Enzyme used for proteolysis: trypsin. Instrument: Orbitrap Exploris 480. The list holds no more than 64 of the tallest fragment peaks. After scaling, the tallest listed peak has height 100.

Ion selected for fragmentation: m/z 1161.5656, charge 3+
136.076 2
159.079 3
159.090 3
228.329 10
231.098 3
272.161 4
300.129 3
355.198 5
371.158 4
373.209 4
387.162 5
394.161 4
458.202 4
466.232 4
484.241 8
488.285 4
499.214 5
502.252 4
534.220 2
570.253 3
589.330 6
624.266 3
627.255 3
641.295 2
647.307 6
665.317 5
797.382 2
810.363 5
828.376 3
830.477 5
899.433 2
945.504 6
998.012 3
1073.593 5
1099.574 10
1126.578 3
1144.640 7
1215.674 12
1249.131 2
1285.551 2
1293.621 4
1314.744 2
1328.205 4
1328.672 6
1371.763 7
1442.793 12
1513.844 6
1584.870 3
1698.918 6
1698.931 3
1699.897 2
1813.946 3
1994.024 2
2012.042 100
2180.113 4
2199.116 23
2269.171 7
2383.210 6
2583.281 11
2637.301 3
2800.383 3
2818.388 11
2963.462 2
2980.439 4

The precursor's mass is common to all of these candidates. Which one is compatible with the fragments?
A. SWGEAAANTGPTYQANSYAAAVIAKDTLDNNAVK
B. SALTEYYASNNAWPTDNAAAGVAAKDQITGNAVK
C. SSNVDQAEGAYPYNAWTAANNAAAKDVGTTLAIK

Answer: B

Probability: 0.99
Labelled peaks:
mz,ion
2012.04,y21
1442.79,y15
1215.67,y12
2818.39,y28
1099.57,y22^2
484.24,b5-H2O
1371.76,y14
2269.17,y23
1144.64,y11
1513.84,y16
1698.92,y18
647.31,b6-H2O
2383.21,y24
589.33,y6
945.50,y9
830.48,y8
355.20,b4-H2O
810.36,b7-H2O
665.32,b6
387.16,int ASNN
499.21,int PTDNA
1073.59,y10
502.25,b5
2180.11,y22-H2O
488.29,y5
394.16,int TEY
373.21,b4
272.16,b3
1584.87,y17
998.01,y21-NH3^2
570.25,int PTDNAA
2637.30,y27-H2O
1813.95,y19
2800.38,y28-H2O
828.38,b7
300.13,int NNA
231.10,int TE
159.09,immonium W
1126.58,y23-NH3^2
159.08,b2
1994.02,y21-H2O
1314.74,y13
1249.13,y25^2
136.08,immonium Y
2963.46,y29-H2O